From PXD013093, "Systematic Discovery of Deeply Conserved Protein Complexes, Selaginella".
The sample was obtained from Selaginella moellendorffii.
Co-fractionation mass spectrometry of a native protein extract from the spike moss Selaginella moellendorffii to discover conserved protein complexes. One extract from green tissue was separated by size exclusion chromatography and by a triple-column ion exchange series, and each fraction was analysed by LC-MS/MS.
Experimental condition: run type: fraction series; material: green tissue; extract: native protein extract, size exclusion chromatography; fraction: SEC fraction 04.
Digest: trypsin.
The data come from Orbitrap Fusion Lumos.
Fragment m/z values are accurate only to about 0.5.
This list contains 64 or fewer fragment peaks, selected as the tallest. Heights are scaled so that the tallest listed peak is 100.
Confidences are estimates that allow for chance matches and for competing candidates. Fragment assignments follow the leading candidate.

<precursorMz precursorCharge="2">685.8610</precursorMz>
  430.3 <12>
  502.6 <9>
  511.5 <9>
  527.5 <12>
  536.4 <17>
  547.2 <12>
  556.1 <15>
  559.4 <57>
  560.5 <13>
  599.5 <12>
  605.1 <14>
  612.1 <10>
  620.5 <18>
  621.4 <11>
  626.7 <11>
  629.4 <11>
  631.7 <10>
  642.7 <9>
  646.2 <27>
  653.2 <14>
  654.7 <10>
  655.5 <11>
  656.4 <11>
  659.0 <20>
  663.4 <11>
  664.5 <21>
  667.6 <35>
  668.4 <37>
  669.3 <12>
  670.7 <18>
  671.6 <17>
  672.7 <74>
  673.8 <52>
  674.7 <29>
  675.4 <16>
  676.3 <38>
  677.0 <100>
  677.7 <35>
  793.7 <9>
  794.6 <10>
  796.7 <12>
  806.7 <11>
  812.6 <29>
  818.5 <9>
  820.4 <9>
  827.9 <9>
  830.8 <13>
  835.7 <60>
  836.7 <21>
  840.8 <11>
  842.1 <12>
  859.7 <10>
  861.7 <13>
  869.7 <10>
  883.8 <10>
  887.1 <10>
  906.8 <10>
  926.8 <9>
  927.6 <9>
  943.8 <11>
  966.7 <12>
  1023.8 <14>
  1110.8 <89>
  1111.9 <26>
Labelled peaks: [(677.0, "parent-H2O++"), (1110.8, "y10"), (672.7, "y6"), (835.7, "y7"), (559.4, "y5"), (812.6, "b7"), (1111.9, "y10 13C"), (836.7, "y7 13C"), (536.4, "b5"), (556.1, "y10++"), (1023.8, "y9"), (560.5, "y5 13C"), (966.7, "y8"), (629.4, "y11++"), (869.7, "b8"), (502.6, "y4")]
Interpretation: LFSGMYLGDIVR 99%
PTMs: none; Theoretical neutral mass: 1369.7064 Da; Precursor mass error: +0.8 ppm; Explained intensity: 43%; Cleavages seen: 8 of 11; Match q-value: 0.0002; Observed mass: 1369.707 Da; Residues the ladder does not order: D9-R12